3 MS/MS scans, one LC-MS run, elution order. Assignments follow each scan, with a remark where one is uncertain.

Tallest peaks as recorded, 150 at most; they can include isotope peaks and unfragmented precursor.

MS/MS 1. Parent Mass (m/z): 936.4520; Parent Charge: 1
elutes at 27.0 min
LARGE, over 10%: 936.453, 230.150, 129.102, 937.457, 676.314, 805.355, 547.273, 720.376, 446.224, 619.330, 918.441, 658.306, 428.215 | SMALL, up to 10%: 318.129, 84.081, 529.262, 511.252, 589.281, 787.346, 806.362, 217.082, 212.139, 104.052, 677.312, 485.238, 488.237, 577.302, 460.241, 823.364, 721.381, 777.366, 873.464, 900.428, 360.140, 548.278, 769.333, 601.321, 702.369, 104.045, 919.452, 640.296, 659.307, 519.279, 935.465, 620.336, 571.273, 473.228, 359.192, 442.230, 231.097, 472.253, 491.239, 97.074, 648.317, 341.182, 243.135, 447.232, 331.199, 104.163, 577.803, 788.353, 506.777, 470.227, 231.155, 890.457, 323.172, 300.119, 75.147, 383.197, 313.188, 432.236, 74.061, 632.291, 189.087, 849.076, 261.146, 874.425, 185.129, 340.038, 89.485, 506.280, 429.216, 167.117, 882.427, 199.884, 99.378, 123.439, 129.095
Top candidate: SETKTEEL, confident
Elemental formula: C38H65N9O18
Calculated monoisotopic mass: 935.4448 Da
Taxon: Homo sapiens
Measured neutral mass: 935.445 Da
Fragment annotation:
- 74.061: Imm-T
- 84.081: Imm-K-17
- 189.087: a2
- 212.139: internal-TK-18
- 217.082: b2
- 230.150: internal-TK
- 231.097: internal-ET
- 231.155: internal-TK isotope
- 243.135: y2-18
- 261.146: y2
- 313.188: internal-TKT-18
- 318.129: b3
- 331.199: internal-TKT
- 341.182: internal-ETK-18
- 359.192: internal-ETK
- 360.140: internal-TEE
- 428.215: b4-18
- 429.216: b4-18 isotope
- 446.224: b4
- 460.241: internal-ETKT
- 473.228: y4-18
- 488.237: internal-KTEE
- 491.239: y4
- 519.279: a5
- 529.262: b5-18
- 547.273: b5
- 548.278: b5 isotope
- 601.321: y5-18
- 619.330: y5
- 620.336: y5 isotope
- 648.317: a6
- 658.306: b6-18
- 659.307: b6-18 isotope
- 676.314: b6
- 677.312: b6 isotope
- 702.369: y6-18
- 720.376: y6
- 721.381: y6 isotope
- 777.366: a7
- 787.346: b7-18
- 788.353: b7-18 isotope
- 805.355: b7
- 806.362: b7 isotope
- 918.441: prec-18
- 919.452: prec-18 isotope
- 936.453: prec
- 937.457: prec isotope

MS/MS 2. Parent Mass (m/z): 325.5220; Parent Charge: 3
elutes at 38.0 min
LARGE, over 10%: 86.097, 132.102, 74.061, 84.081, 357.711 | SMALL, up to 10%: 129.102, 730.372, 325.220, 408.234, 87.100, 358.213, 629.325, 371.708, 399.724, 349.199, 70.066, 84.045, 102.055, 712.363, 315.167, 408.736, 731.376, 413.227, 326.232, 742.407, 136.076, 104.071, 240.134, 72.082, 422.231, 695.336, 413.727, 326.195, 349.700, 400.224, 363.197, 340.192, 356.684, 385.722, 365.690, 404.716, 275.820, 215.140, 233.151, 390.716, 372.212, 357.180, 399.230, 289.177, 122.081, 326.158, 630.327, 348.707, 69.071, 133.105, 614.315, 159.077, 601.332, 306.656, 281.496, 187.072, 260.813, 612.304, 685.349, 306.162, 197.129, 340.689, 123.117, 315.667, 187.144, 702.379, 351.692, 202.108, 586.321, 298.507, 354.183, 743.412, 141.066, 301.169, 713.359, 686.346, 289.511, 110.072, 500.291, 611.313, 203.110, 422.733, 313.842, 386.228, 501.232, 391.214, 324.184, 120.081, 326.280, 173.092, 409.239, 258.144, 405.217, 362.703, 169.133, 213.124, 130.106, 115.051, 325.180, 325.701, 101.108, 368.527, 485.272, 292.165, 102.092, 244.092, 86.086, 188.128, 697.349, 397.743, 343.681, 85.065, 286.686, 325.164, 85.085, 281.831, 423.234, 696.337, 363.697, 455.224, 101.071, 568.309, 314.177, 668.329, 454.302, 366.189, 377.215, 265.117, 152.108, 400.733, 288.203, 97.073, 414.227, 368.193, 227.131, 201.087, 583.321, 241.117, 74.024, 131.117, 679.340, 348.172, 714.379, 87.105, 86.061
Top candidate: KEKGGELTL, likely; KEGSNLLTI, unlikely
Another sequence also explains some of the peaks.
Measured neutral mass: 973.544 Da
Fragment annotation, taking the likeliest candidate:
- 74.061: Imm-T
- 84.045: Imm-E-18
- 84.081: Imm-K-17
- 85.085: Imm-K-17 isotope
- 86.097: Imm-L/I
- 87.100: Imm-L/I isotope
- 101.108: a1
- 102.055: Imm-E
- 115.051: internal-GG
- 132.102: y1
- 133.105: y1 isotope
- 159.077: internal-GE-28
- 187.072: internal-GE
- 215.140: y2-18
- 233.151: y2
- 240.134: b2-18
- 241.117: b2-17
- 244.092: internal-GGE
- 258.144: b2
- 306.162: b6-18^2+
- 306.656: b6-17^2+
- 315.167: b6^2+
- 315.667: b6^2+ isotope
- 357.180: internal-GGEL
- 362.703: b7-18^2+
- 363.197: b7-17^2+
- 363.697: b7-17^2+ isotope
- 371.708: b7^2+
- 372.212: b7^2+ isotope
- 413.227: b8-18^2+
- 413.727: b8-18^2+ isotope
- 414.227: b8-18^2+ 2nd isotope
- 422.231: b8^2+
- 422.733: b8^2+ isotope
- 423.234: b8^2+ 2nd isotope
- 601.332: a6
- 611.313: b6-18
- 612.304: b6-17
- 629.325: b6
- 630.327: b6 isotope
- 742.407: b7
- 743.412: b7 isotope

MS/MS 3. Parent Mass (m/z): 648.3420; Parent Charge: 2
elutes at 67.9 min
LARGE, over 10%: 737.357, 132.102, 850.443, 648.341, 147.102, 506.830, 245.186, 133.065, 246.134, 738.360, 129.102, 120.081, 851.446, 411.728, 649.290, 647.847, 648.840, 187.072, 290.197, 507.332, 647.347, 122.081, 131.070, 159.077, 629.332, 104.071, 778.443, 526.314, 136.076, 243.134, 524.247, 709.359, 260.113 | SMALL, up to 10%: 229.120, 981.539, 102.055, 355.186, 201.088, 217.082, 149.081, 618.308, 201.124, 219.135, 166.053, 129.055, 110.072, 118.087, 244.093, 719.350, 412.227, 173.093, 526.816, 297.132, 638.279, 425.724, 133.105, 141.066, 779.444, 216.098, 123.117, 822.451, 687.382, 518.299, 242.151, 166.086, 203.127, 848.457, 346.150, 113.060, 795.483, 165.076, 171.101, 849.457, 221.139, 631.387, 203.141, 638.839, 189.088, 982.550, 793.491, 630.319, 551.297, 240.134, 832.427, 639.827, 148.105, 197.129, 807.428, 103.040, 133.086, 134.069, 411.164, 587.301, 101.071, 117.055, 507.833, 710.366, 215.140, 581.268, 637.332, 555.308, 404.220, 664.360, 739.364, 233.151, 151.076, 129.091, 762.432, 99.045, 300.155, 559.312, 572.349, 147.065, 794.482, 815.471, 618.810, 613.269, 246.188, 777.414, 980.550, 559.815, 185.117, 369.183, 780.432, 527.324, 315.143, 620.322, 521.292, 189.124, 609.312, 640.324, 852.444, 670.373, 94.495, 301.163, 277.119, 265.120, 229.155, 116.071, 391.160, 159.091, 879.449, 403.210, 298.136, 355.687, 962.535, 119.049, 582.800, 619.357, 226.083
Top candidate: GEFFKDVRQGL, probable
Elemental formula: C59H90N16O17
Calculated monoisotopic mass: 1294.6670 Da
Taxon: Homo sapiens
Measured neutral mass: 1294.669 Da
Fragment annotation:
- 101.071: Imm-Q
- 102.055: Imm-E
- 120.081: Imm-F
- 132.102: y1
- 133.105: y1 isotope
- 159.077: a2
- 187.072: b2
- 189.124: y2
- 300.155: y3-17
- 555.308: y9^2+
- 572.349: y5
- 582.800: b10^2+
- 639.827: prec-17^2+
- 640.324: prec-17^2+ isotope
- 648.341: prec^2+
- 648.840: prec^2+ isotope
- 687.382: y6
- 815.471: y7
- 962.535: y8

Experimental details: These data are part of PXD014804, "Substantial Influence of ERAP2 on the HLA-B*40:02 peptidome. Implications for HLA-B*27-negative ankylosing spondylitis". Origin (species): Homo sapiens. Experimental condition: strain: HMy2.C1R transfected with HLA-B*40:02; material: B lymphoblastoid cells; extract: HLA class I-bound peptides (W6/32 immunoaffinity, acid elution). The spectra come from peptides that were not subjected to protease digestion. Fragmentation was carried out by HCD, with Q Exactive as the instrument.